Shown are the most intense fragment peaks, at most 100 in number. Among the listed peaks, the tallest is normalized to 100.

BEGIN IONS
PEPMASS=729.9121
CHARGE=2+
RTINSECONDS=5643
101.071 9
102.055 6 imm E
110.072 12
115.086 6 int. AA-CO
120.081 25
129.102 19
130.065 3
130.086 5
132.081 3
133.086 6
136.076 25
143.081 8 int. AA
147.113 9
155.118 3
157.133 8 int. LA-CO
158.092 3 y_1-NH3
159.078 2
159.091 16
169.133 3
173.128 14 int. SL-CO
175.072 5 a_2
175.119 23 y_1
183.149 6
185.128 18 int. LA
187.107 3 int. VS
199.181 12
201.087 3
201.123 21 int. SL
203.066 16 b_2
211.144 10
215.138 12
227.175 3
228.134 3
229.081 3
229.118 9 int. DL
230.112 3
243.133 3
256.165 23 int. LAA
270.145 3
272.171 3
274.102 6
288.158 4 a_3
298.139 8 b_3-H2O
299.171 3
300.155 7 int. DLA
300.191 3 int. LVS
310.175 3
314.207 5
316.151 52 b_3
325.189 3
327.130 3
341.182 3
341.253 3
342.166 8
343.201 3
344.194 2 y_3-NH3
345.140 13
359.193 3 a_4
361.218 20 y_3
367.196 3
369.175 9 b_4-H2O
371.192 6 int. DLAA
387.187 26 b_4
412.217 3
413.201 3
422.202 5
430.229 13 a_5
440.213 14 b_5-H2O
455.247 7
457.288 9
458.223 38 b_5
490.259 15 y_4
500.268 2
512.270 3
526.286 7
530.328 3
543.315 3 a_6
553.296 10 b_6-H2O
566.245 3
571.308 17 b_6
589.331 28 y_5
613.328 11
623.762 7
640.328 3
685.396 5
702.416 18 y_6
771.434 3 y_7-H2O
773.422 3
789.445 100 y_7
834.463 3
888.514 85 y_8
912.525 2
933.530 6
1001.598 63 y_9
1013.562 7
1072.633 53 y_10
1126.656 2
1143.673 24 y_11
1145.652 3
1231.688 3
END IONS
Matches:
* SDLAALVSLVESVR: 99%
Mods: none; Formula: C63H111N17O22; Calculated monoisotopic mass: 1457.8090 Da; Share of listed intensity explained: 69%; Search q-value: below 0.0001; Measured neutral mass: 1457.810 Da

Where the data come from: Source organism: Drosophila melanogaster. The protein sample was treated with trypsin for digestion. Instrument = Q Exactive; fragmentation = HCD.